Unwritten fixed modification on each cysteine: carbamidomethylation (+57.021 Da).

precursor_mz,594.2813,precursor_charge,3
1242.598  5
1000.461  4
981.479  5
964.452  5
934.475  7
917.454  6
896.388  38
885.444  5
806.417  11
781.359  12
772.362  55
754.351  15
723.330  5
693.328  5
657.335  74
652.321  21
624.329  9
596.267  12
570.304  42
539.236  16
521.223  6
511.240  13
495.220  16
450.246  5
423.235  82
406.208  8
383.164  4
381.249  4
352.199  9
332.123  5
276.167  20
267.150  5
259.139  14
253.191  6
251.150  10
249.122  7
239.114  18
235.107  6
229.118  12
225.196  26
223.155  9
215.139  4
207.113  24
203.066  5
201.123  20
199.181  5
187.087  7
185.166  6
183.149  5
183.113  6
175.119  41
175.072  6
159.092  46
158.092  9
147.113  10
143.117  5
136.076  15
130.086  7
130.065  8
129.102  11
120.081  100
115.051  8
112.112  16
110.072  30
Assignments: 175.12 is y1 | 276.17 is y2 | 423.24 is y3 | 570.30 is y4 | 657.34 is y5 | 772.36 is y6 | 885.44 is y7 | 1242.60 is y10 | 115.05 is b2 | 539.24 is b5 | 652.32 is b6 | 781.36 is b7 | 896.39 is b8 | 158.09 is y1-17 | 259.14 is y2-17 | 406.21 is y3-17 | 754.35 is y6-18 | 521.22 is b5-18 | 511.24 is a5 | 624.33 is a6 | 175.07 is int(DS-28) | 201.12 is int(DL-28) | 203.07 is int(DS) | 207.11 is int(SF-28) | 223.16 is int(HI-28) | 229.12 is int(DL) | 235.11 is int(SF) | 239.11 is int(TH) | 249.12 is int(FT) | 251.15 is int(HI) | 352.20 is int(THI) | 495.22 is int(HIED) | 110.07 is Imm-H | 120.08 is Imm-F | 159.09 is Imm-W
Plausible peptides: {"GGWTHIEDLDSFFTR": "high, 99%"}
Formula: C81H113N21O25; Error: +0.2 ppm; Matched intensity: 79%; Cleavages seen: 11 of 14; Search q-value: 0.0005; Measured neutral mass: 1779.822 Da; Order taken from the database: W3-H5

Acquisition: The study's record names Spodoptera frugiperda and Trichoplusia ni. Conditions of this sample: strain: Sf21; material: cells; extract: tryptic peptides, high pH reversed-phase prefractionated; method: MaxQuant Andromeda peak list, HCD FTMS. Proteolysis was carried out with trypsin. Peaks come from MaxQuant's processed lists, in which most multiply charged fragments are given as 1+.